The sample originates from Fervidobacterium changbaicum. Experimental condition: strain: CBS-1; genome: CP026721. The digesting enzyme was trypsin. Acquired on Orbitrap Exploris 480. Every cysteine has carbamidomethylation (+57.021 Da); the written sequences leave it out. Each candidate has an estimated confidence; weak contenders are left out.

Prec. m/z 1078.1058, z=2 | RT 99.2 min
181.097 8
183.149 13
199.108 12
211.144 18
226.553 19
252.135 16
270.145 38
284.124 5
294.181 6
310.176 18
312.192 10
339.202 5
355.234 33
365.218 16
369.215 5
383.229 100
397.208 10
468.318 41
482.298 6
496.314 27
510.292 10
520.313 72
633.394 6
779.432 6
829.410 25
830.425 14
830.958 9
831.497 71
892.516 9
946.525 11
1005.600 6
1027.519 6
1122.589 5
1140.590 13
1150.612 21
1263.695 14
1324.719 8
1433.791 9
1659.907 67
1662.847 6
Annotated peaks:
* 181.097 = int(PT-H2O)
* 183.149 = a2
* 199.108 = int(PT)
* 211.144 = b2
* 252.135 = int(PTA-H2O)
* 270.145 = int(PTA)
* 284.124 = int(PEG)
* 294.181 = b3-H2O
* 310.176 = y2
* 312.192 = b3
* 355.234 = a4
* 365.218 = b4-H2O
* 383.229 = b4
* 397.208 = int(LPEG)
* 468.318 = a5
* 496.314 = b5
* 510.292 = int(PEGLL)
* 520.313 = y4
* 633.394 = y5
* 779.432 = b8
* 831.497 = y7
* 892.516 = b9
* 946.525 = y8
* 1005.600 = b10
* 1150.612 = y10
* 1263.695 = y11
* 1324.719 = b13
* 1433.791 = y13
* 1659.907 = y15
Suggested sequence: IPTALPEGLLGFDPTLPLYK
ID confidence: 99%
Precursor mass error: -0.3 ppm
Bond coverage: 13 of 19
Organism: Fervidobacterium changbaicum
Residues the ladder does not order: I1-P2, P6-E7, G11-F12, P14-T15, P17-L18, Y19-K20